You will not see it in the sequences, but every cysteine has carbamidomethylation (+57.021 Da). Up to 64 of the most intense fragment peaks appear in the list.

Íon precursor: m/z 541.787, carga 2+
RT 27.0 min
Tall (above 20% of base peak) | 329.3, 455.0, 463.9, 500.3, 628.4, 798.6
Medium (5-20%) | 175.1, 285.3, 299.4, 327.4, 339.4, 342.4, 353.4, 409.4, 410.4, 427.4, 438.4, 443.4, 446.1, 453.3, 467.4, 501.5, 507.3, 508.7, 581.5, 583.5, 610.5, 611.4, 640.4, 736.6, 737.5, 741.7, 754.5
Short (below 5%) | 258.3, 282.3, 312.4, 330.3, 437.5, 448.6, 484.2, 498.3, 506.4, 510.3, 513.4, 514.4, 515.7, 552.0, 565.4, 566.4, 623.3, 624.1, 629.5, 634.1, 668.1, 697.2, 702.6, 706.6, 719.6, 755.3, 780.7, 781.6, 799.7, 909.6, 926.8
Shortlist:
1) GVQGLQGNPGR | 0.99
Intensity explained: 67%
Backbone bonds with an ion: 8 of 10
Neutral mass: 1081.559 Da
Order not fixed by the main ion series: G1-V2, P9-G10
Identified fragments: y5 (500.3), y6 (628.4), y9^2 (463.9), y8 (798.6), y3 (329.3), b6 (583.5), y4 (443.4), a5 (427.4), y6-17 (611.4), y7 (741.7), b8 (754.5), b8-17 (737.5), b3 (285.3), y1 (175.1), b5-17 (438.4), b7 (640.4), b4 (342.4), b8-18 (736.6), y5 13C (501.5), y9-17 (909.6), y8 13C (799.7), y8-17 (781.6), b6-17 (566.4), b6-18 (565.4), y6 13C (629.5), y3-17 (312.4)

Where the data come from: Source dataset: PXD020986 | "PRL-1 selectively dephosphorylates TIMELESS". Taxon: Drosophila melanogaster. The sample: strain: S2; material: cells, immunoprecipitated gel band. Proteolytic enzyme: trypsin. Spectra were acquired by CID fragmentation; the instrument was LTQ Orbitrap Elite. The fragment scans are low resolution (about ±0.5 m/z).